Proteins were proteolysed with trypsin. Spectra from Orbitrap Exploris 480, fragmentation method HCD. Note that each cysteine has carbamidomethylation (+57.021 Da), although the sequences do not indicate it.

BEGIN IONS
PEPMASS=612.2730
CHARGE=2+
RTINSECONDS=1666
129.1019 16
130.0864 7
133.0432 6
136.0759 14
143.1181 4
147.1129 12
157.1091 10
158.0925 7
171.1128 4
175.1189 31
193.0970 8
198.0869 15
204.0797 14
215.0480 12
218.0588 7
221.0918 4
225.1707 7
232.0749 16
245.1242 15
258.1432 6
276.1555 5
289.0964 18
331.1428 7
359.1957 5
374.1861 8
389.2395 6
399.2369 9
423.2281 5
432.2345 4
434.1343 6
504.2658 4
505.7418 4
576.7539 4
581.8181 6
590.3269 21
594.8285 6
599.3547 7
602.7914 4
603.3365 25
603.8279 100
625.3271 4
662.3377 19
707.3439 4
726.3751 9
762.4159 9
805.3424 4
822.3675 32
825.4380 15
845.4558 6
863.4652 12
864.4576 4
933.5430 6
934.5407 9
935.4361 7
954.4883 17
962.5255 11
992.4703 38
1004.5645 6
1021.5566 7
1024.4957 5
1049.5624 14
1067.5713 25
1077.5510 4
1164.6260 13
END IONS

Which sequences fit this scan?
ACGLCGTDIEK
Estimated probability: 99%

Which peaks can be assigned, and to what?
129.1019 y1-H2O; 130.0864 y1-NH3; 133.0432 immonium C(cam); 147.1129 y1; 204.0797 a2; 232.0749 b2; 258.1432 y2-H2O; 276.1555 y2; 289.0964 b3; 331.1428 internal CGL; 389.2395 y3; 434.1343 internal CGTD; 504.2658 y4; 576.7539 y10++; 662.3377 y6; 805.3424 y7-NH3; 822.3675 y7; 992.4703 y9

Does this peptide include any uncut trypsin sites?
No site was missed.

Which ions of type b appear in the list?
b2 and b3.

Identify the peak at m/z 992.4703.
The ion y9 gives the peak at m/z 992.4703; it corresponds to the last 9 residues (GLCGTDIEK), charge 1+.

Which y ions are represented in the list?
y1, y2, y3, y4, y6, y7, y9 and y10.